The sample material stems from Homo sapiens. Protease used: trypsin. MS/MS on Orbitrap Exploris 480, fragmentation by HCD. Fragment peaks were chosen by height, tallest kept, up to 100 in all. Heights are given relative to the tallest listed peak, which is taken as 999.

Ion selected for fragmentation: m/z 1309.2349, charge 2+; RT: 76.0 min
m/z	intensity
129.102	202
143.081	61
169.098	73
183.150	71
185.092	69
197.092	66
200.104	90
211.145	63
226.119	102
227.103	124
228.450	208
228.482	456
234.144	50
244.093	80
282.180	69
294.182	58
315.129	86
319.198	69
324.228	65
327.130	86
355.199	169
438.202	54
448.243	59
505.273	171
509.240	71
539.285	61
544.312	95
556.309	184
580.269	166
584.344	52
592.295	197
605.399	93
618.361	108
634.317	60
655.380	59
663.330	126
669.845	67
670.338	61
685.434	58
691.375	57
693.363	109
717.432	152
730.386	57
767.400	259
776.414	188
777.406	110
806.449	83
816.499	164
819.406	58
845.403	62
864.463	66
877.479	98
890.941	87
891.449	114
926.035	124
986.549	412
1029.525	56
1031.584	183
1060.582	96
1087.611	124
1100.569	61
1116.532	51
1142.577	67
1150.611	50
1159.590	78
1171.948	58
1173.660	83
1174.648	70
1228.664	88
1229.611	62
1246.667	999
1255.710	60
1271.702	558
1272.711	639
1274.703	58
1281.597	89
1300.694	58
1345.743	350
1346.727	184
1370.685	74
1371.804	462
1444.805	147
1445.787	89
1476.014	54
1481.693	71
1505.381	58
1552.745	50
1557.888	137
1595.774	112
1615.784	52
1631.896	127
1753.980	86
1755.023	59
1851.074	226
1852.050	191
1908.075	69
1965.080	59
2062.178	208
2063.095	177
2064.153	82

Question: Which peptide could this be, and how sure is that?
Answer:
1. IKAENPGGPPVLVVPYPILASGETAK - 0.99

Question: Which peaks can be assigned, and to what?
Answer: 1246.67 [y12], 1272.71 [b13], 1371.80 [b14], 986.55 [y10], 1345.74 [y13], 767.40 [b8], 1851.07 [y18], 2062.18 [y21], 129.10 [y1-H2O], 592.30 [y6], 776.41 [y8], 556.31 [b5], 1031.58 [y21++], 505.27 [internal-PGGPPV], 1444.81 [y14], 1557.89 [y15], 1631.90 [b16], 663.33 [y7], 926.04 [y18++], 693.36 [b7-NH3], 1060.58 [b11], 605.40 [internal-PPVLVV], 1228.66 [y12-H2O], 315.13 [internal-AEN], 1753.98 [y17], 1173.66 [b12], 244.09 [internal-EN], 183.15 [internal-PI-CO], 1908.08 [y19], 319.20 [y3], 864.46 [b9], 324.23 [internal-PIL], 211.15 [internal-PI], 539.29 [b5-NH3], 1255.71 [b13-NH3], 448.24 [y4], 1965.08 [y20], 655.38 [internal-PYPILA], 294.18 [internal-PPV], 1300.69 [precursor-NH3++], 584.34 [internal-PYPIL]

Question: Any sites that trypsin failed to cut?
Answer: Number missed: 1, directly after K2.

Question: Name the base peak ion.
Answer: m/z 1246.667 is due to y12, that is, the last 12 residues (PYPILASGETAK), charge 1+.